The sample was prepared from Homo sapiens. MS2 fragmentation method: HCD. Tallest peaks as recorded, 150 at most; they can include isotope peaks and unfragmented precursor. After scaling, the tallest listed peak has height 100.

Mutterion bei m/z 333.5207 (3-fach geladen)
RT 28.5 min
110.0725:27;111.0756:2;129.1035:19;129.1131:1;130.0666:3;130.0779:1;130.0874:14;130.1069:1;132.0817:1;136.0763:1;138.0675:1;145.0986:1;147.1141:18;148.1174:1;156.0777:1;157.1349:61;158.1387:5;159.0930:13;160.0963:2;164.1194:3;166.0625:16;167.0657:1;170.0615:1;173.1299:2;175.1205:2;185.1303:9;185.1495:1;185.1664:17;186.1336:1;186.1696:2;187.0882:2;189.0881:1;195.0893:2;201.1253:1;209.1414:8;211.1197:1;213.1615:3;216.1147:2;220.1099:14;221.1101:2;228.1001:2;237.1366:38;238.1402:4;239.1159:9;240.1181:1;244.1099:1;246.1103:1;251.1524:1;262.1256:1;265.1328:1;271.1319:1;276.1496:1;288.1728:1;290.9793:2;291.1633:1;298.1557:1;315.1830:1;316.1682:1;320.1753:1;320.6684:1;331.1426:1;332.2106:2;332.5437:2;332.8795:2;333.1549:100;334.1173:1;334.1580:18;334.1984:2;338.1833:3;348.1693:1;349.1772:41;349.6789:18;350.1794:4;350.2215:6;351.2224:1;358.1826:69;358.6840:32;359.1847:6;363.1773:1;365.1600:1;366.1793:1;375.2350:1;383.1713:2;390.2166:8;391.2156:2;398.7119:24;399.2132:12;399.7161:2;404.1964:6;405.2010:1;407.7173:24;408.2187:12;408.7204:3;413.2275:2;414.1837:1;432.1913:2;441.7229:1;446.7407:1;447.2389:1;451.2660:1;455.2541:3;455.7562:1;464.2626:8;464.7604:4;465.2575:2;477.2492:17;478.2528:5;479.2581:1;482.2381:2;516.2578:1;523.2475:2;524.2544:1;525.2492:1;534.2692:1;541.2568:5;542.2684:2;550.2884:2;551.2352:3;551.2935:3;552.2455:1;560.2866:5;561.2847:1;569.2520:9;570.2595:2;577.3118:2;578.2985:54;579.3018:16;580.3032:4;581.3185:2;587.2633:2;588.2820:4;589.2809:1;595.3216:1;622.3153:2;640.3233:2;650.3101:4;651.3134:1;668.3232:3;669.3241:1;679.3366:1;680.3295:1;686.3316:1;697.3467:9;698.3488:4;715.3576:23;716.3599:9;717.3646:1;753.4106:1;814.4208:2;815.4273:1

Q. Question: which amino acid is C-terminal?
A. Lysine, K.

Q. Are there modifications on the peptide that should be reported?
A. No modification to report.

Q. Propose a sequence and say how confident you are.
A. ALVHTSGWK [confident, 99%]

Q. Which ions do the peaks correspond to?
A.
ion	m/z
H immonium	110.07
H immonium+i	111.08
y1-H2O	129.10
y1-NH3	130.09
y1	147.11
y1+i	148.12
a2	157.13
a2+i	158.14
W immonium	159.09
W immonium+i	160.10
b2	185.13
internal LV-CO	185.17
b2+i	186.13
internal LV-CO+i	186.17
internal TS	189.09
internal VH-CO	209.14
internal HT-CO	211.12
internal LV	213.16
internal GW-CO	216.11
internal TSG-H2O	228.10
internal VH	237.14
internal VH+i	238.14
internal HT	239.12
internal HT+i	240.12
internal GW	244.11
internal TSG	246.11
y2-H2O	315.18
y2-NH3	316.17
internal VHT-H2O	320.18
internal SGW	331.14
internal VHT	338.18
y6-H2O(2+)	349.18
y6-H2O(2+)+i	349.68
y6-H2O(2+)+2i	350.18
internal LVH	350.22
internal LVH+i	351.22
y6(2+)	358.18
y6(2+)+i	358.68
y6(2+)+2i	359.18
internal HTSG	383.17
y3	390.22
y7-H2O(2+)	398.71
y7-H2O(2+)+i	399.21
y7-H2O(2+)+2i	399.72
y7(2+)	407.72
y7(2+)+i	408.22
y7(2+)+2i	408.72
internal TSGW	432.19
y8-H2O(2+)	455.25
y8-H2O(2+)+i	455.76
y8(2+)	464.26
y8(2+)+i	464.76
y8(2+)+2i	465.26
y4	477.25
y4+i	478.25
y4+2i	479.26
y5-H2O	560.29
y5-H2O+i	561.28
y5	578.30
y5+i	579.30
y5+2i	580.30
y6-H2O	697.35
y6-H2O+i	698.35
y6	715.36
y6+i	716.36
y6+2i	717.36
y7	814.42
y7+i	815.43

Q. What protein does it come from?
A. Zinc phosphodiesterase ELAC protein 2 (ELAC2, Q9BQ52), residues 652 to 660.